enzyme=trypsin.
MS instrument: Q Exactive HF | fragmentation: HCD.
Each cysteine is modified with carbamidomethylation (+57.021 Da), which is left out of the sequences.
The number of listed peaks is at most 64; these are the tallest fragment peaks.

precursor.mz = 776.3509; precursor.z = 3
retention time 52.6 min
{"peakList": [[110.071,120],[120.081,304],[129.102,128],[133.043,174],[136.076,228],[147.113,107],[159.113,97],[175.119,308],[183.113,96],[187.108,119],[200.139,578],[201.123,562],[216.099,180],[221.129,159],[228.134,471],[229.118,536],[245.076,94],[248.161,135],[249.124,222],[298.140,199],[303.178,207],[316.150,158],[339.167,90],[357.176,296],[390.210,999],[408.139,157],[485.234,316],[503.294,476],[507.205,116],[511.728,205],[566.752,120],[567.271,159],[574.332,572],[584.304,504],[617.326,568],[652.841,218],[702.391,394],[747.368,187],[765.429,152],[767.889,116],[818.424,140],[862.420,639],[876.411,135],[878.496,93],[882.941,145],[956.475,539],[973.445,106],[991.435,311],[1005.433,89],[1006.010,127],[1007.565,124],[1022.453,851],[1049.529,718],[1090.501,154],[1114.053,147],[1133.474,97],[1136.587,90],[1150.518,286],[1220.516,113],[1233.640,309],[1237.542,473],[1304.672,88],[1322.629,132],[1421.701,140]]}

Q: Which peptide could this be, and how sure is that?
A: NLEQVYEDVSQCCQALSQR
Confidence: 99%

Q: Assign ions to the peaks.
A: 133.04: imm(C(cam)), 136.08: imm(Y), 159.11: int VS-CO, 175.12: y1, 183.11: int LS-H2O, 187.11: int VS, 200.14: a2, 201.12: int LS, 216.10: int SQ, 228.13: b2, 245.08: int ED, 303.18: y2, 339.17: b3-H2O, 357.18: b3, 390.21: y3, 408.14: int YED, 485.23: b4, 503.29: y4, 507.21: int VYED, 511.73: y8^2+, 566.75: y9-H2O^2+, 574.33: y5, 584.30: b5, 702.39: y6, 747.37: b6, 862.42: y7, 876.41: b7, 991.44: b8, 1005.43: y8-NH3, 1022.45: y8, 1090.50: b9, 1133.47: y9-NH3, 1150.52: y9, 1220.52: y10-NH3, 1237.54: y10
Likely also present: TFAPEEISAM[Oxidation]VLTK, charge 2, m/z 776.90; its peaks: 147.11: y1, 248.16: y2, 249.12: b2, 878.50: y8, 1136.59: y10, 1233.64: y11, 1304.67: y12